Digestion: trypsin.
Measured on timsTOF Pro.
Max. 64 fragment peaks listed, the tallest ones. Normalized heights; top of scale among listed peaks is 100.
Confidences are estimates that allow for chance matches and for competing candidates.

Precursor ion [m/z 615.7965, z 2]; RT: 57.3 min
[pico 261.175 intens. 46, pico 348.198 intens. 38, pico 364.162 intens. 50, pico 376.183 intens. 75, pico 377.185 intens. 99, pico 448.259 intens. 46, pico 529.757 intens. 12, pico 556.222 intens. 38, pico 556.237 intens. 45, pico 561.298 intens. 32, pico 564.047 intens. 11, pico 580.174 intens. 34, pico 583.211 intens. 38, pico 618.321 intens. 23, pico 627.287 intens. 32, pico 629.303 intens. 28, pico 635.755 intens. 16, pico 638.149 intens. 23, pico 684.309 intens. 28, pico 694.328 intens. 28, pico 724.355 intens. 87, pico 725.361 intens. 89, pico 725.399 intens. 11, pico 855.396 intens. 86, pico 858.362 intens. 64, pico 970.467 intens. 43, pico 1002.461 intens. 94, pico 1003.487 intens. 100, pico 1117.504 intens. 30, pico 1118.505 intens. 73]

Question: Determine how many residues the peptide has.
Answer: Residue count: 10.

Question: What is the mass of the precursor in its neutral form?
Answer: It comes to 1229.578 Da, via (m/z − 1.00728) × 2.

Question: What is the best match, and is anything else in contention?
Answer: LDFMYNVSNK
Confidence: very strong, 99%

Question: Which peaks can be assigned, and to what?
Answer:
b3	376.183
y5	561.298
y6	724.355
y7	855.396
y8	1002.461

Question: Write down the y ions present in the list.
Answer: y5, y6, y7 and y8.